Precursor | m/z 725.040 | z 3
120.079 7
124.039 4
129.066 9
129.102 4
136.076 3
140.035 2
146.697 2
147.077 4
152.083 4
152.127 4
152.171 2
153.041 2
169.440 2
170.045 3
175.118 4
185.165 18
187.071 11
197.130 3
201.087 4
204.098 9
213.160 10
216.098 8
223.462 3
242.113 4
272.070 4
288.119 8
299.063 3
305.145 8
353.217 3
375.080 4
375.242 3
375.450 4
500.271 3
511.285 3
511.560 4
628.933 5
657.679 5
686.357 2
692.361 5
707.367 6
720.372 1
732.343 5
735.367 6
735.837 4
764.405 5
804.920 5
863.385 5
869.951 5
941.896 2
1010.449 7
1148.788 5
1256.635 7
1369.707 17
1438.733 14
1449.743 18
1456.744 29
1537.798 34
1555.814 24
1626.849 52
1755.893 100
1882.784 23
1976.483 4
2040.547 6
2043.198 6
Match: VISAEKAYHEQLSVAEITNA
Reliability: almost certain
Modifications: none
Calculated mass: 2172.1063 Da
Explained intensity: 63%
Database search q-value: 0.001
Measured neutral mass: 2172.098 Da
Labelled peaks:
1755.89,b16
1626.85,b15
1537.80,b14-H2O
1456.74,b13
1555.81,b14
185.17,a2
1369.71,b12
1438.73,b13-H2O
187.07,y2-NH3
213.16,b2
204.10,y2
288.12,y3-NH3
216.10,TN internal
305.15,y3
1256.64,b11
804.92,b15-H2O^2
201.09,AE internal
500.27,b5
136.08,Imm-Y
353.22,b4-H2O

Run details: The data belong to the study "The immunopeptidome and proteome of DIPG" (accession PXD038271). Organism: Homo sapiens. Sample conditions: strain: SU-DIPG35; material: cultured cells; health: diffuse intrinsic pontine glioma; medium: tumor stem medium; extract: HLA-A2 peptide pull-down (BB7.2); method: Q Exactive Plus, nanoLC-MS/MS DDA. Which protease was used? None; the peptides were measured undigested.